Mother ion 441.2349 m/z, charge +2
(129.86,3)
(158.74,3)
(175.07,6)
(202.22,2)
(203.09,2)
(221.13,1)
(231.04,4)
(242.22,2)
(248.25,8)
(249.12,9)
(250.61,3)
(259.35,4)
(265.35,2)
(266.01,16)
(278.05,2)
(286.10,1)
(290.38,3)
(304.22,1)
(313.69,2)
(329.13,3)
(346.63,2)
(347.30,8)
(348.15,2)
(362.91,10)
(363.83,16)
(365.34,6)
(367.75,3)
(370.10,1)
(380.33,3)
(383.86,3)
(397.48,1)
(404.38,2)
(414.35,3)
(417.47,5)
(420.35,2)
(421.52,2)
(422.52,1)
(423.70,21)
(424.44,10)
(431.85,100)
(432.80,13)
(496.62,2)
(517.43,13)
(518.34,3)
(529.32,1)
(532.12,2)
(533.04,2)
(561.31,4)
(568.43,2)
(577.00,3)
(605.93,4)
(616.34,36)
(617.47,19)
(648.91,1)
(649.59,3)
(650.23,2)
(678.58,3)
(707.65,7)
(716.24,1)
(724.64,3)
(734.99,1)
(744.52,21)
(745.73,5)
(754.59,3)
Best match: HQVLNDR
Confidence: confident
Modified residues: none | Formula: C36H60N14O12 | Theoretical neutral mass: 880.4515 Da | Precursor mass error: +4.2 ppm | Bonds covered: 5 of 6 | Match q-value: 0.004 | Measured neutral mass: 880.455 Da
Ions assigned: y2 at 290.38 | y4 at 517.43 | y5 at 616.34 | y6 at 744.52 | b2 at 266.01 | b3 at 365.34 | b6 at 707.65 | y6-H2O++ at 363.83 | b2-H2O at 248.25 | b2-NH3 at 249.12 | b3-H2O at 347.30 | precursor-H2O++ at 431.85 | y4 iso1 at 518.34 | y5 iso1 at 617.47

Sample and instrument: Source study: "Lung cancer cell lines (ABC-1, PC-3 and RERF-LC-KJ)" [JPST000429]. The analysed material came from Homo sapiens. Proteolysis was carried out with trypsin. The mass spectrometer used was LTQ Orbitrap, with CID as the fragmentation method. The fragment scans are low resolution (about ±0.5 m/z).